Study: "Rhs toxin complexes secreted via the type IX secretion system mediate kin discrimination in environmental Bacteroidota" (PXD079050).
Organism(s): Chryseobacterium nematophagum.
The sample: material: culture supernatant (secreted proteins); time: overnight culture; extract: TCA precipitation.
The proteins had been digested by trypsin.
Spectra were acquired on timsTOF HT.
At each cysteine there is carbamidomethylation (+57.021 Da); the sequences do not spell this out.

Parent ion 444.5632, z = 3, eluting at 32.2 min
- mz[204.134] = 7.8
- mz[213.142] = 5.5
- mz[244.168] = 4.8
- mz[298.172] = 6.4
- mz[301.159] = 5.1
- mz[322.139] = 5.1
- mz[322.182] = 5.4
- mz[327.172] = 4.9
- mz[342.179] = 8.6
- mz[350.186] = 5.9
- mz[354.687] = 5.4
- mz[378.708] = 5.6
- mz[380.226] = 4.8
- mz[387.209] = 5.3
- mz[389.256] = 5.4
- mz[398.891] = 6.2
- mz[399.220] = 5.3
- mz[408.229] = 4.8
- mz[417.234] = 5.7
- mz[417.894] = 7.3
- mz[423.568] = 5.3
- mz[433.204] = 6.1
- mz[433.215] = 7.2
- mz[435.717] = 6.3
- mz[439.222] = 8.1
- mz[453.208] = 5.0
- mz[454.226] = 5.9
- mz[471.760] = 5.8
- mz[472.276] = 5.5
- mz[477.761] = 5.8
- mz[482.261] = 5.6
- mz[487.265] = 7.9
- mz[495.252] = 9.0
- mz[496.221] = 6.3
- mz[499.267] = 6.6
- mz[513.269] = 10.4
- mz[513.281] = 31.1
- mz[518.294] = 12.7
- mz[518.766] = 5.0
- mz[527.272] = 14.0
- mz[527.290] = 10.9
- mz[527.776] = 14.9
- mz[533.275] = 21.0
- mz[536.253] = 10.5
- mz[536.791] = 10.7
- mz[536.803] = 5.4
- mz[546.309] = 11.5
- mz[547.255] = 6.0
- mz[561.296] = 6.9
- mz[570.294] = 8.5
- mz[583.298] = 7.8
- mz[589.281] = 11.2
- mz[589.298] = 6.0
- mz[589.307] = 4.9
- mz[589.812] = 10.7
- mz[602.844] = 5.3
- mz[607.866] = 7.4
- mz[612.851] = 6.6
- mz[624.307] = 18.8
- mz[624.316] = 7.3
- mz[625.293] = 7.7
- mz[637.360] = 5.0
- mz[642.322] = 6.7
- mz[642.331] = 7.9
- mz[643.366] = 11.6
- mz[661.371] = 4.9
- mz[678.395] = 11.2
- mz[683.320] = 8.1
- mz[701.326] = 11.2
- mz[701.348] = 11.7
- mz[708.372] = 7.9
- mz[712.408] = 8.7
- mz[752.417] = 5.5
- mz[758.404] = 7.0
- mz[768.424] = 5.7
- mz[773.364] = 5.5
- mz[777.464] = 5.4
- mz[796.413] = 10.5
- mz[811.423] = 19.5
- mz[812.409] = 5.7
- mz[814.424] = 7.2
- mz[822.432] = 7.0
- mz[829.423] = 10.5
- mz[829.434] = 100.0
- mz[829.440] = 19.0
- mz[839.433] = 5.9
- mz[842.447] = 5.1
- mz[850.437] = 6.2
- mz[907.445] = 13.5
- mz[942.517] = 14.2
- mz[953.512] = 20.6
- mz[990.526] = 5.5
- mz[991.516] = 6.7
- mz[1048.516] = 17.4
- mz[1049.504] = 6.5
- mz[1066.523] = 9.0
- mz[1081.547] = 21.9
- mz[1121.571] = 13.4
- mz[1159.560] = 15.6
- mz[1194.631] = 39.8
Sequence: M[+15.9949]LEIGERPWGK (confidence 0.98)
Monoisotopic mass: 1330.6704 Da
Intensity explained: 22%
Bond coverage: 5 of 10
Observed mass: 1330.668 Da
Residues whose order the peaks leave open: M1-E3, G5-E6, P8-W9, G10-K11
Fragment matches: y2 at 204.134, y8²⁺ at 471.760, y4 at 487.265, y9-H2O²⁺ at 527.272, y9-NH3²⁺ at 527.776, y5 at 643.366, y7-H2O at 811.423, y7-NH3 at 812.409, y7 at 829.434, y8 at 942.517, b10-CH4SO at 1121.571